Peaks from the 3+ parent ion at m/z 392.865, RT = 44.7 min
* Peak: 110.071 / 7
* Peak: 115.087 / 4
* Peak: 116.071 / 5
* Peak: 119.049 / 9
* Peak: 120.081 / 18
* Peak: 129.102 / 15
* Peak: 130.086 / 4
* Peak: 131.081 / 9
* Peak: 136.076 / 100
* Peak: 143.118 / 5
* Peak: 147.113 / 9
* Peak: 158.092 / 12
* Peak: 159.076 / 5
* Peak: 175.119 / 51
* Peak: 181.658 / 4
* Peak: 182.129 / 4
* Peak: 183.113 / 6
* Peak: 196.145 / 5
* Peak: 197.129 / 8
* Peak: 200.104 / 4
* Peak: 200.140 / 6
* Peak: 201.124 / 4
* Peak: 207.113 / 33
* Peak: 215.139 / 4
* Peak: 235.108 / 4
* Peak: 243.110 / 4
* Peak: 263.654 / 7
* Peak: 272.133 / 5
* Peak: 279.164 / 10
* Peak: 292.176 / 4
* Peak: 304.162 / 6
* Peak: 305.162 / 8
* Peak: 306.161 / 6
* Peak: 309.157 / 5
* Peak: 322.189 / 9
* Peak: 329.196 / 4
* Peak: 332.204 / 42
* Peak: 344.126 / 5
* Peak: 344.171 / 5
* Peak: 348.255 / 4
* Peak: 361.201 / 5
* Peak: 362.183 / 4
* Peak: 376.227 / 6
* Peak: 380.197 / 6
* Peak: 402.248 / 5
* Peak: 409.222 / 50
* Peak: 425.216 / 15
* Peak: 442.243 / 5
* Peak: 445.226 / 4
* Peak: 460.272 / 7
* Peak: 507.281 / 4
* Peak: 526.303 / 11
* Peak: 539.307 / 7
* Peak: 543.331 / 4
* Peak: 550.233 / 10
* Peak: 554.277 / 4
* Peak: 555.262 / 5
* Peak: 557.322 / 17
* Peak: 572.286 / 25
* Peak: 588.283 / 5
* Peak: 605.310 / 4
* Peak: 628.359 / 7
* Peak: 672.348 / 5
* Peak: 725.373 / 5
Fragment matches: {"175.119": "y(1) +R", "322.189": "y(2) +F", "409.222": "y(3) +S", "572.286": "y(4) +Y", "200.140": "b(2) +KA", "442.243": "b(4) +QN", "605.310": "b(5) +Y", "158.092": "y(1)-NH3", "305.162": "y(2)-NH3", "554.277": "y(4)-H2O", "555.262": "y(4)-NH3", "182.129": "b(2)-H2O", "183.113": "b(2)-NH3", "425.216": "b(4)-NH3", "588.283": "b(5)-NH3", "200.104": "internal AQ", "207.113": "internal SF-CO", "235.108": "internal SF", "243.110": "internal QN", "120.081": "immonium F", "136.076": "immonium Y"}
Best match: KAQNYYSFR
Reliability: confident, 99%
Next best: none found
Explained intensity: 55%; Cleavages seen: 6 of 8; Source protein: ATP synthase gamma chain (atpG, P9WPU9); Protein positions: 122-130; Organism: Mycobacterium tuberculosis; Measured neutral mass: 1175.573 Da

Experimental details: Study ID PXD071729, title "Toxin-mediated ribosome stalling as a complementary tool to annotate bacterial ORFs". The sample analysed here came from Mycobacterium tuberculosis H37Rv. Protein cleavage by trypsin. Note that the instrument was Orbitrap Eclipse.